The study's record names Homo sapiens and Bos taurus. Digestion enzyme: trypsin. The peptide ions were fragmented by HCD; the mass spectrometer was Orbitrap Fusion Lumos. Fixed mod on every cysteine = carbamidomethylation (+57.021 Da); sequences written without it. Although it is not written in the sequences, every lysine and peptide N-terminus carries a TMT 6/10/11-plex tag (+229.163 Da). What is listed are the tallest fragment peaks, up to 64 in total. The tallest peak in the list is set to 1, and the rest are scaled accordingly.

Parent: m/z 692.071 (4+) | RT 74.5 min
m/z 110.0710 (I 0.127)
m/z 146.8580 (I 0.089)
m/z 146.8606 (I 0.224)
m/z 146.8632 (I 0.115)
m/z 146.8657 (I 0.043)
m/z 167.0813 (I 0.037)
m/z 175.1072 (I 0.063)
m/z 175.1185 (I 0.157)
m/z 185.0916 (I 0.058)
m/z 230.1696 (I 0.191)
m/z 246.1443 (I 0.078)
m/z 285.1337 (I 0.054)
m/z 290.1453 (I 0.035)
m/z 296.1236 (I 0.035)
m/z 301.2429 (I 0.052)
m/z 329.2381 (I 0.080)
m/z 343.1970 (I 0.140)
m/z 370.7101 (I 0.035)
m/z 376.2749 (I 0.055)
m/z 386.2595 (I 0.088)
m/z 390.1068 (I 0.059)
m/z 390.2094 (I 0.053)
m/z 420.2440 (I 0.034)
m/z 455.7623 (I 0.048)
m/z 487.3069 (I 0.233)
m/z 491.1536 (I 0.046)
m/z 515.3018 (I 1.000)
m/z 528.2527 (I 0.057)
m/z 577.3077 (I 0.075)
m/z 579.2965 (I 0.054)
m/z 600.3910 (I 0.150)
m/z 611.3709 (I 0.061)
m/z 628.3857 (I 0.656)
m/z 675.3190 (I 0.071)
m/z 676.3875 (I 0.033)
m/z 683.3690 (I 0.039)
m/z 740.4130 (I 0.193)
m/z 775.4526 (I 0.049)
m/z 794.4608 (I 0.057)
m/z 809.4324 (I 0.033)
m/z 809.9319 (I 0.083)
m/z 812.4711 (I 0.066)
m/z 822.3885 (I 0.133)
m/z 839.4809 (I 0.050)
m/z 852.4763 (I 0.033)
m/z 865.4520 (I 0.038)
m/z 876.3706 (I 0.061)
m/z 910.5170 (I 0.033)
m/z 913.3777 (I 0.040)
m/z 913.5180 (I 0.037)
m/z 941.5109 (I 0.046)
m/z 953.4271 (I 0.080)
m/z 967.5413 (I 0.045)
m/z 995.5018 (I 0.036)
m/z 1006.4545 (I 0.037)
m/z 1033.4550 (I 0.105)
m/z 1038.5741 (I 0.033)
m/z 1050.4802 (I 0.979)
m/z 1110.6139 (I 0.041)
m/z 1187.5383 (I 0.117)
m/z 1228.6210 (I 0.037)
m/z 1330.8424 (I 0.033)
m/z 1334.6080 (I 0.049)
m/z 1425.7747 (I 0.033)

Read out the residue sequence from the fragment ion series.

Taking the precursor at m/z 692.071 with its charge of 4+, we get a neutral mass of 2764.255 Da.

y ions in order from the C-terminus, measured from water plus a proton (19.018):
y1 175.1185: +156.1007 = R
y2 290.1453: +115.0268 = D
y4 528.2527: +238.1074 = perhaps H + T (order unknown)
y5 675.3190: +147.0663 = F
y6 822.3885: +147.0695 = F
y7 953.4271: +131.0386 = M
y8 1050.4802: +97.0531 = P
y9 1187.5383: +137.0581 = H
y10 1334.6080: +147.0697 = F
Intact peptide (MH+) less the final y ion: 1430.65 = residues left unassigned

b series read N-terminus first; origin at a proton (1.007):
b1 329.2381: +328.2308 = V with the terminal +229.16
b2 386.2595: +57.0214 = G
b3 515.3018: +129.0423 = E
b4 628.3857: +113.0839 = L/I
b6 812.4711: +184.0854 = perhaps P + S (order unknown)
b7 941.5109: +129.0398 = E

From b 941.5109, y 1334.6080 and the neutral mass: 490.15 = residues left unassigned

Combined: VGEL<gap 184.0854>E<gap 490.15>FHPMFF<gap 238.1074>DR. These steps give only the mass of each gap. L is written for L/I.

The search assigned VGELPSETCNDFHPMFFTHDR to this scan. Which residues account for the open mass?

184.0854 = PS (calculated 184.085)
490.15 = TC[+57.0215]ND (calculated 490.148)
238.1074 = TH (calculated 238.107)
Whole peptide: calculated 2764.258 Da, measured 2764.255.

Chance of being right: 99%
Marked peaks: {"110.0710": "imm H", "167.0813": "int(PS-H2O)", "175.1185": "y1", "185.0916": "int(PS)", "230.1696": "whole tag", "285.1337": "int(FH)", "290.1453": "y2", "301.2429": "a1", "329.2381": "b1", "386.2595": "b2", "390.1068": "int(CND)", "487.3069": "a3", "491.1536": "int(TCND)", "515.3018": "b3", "528.2527": "y4", "600.3910": "a4", "628.3857": "b4", "675.3190": "y5", "794.4608": "b6-H2O", "812.4711": "b6", "822.3885": "y6", "913.5180": "a7", "941.5109": "b7", "953.4271": "y7", "1033.4550": "y8-NH3", "1050.4802": "y8", "1187.5383": "y9", "1334.6080": "y10"}